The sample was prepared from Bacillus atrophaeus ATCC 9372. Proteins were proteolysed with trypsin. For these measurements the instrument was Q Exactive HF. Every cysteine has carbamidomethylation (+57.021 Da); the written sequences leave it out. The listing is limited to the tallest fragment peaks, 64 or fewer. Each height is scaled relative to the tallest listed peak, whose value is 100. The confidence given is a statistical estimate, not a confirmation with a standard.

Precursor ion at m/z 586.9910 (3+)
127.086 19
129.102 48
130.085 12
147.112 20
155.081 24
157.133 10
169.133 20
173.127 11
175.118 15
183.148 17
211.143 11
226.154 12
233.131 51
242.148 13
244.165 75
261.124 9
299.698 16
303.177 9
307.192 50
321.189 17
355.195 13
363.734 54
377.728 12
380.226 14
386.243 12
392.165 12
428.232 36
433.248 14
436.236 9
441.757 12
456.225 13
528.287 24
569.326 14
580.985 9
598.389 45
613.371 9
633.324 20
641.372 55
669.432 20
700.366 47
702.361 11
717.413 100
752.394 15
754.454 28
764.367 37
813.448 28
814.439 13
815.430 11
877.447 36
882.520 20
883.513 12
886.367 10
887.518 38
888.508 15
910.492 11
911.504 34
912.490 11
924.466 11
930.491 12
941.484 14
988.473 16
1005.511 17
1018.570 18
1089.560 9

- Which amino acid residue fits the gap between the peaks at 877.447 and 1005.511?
  Between the peaks lies a gap of 128.064, matching glutamine (Q), for which the residue mass is 128.059.

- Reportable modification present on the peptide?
  Yes, specifically oxidation on M10.

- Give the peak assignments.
  129.10 -> y1-H2O, 130.09 -> y1-NH3, 147.11 -> y1, 226.15 -> y2-H2O, 244.17 -> y2, 321.19 -> b5^2+, 355.20 -> y3-H2O, 377.73 -> b6^2+, 392.17 -> internal LMM[Oxidation], 433.25 -> b7-NH3^2+, 441.76 -> b7^2+, 528.29 -> b4, 569.33 -> y5-CH4SO, 580.99 -> p-H2O^3+, 613.37 -> a5, 633.32 -> y5, 641.37 -> b5, 700.37 -> y6-CH4SO, 754.45 -> b6, 764.37 -> y6, 813.45 -> y7-CH4SO, 877.45 -> y7, 882.52 -> b7, 988.47 -> y8-NH3, 1005.51 -> y8

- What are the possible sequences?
  - KRNEILQLMM[Oxidation]IEPK 95%

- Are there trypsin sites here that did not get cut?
  2 (after K1 and R2).

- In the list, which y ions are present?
  y1, y2, y5, y6, y7 and y8.

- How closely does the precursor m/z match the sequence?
  Calc. m/z 586.9917, error -1.2 ppm.

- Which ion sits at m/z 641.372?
  m/z 641.372 = b5; the first 5 residues (KRNEI), charge 1+.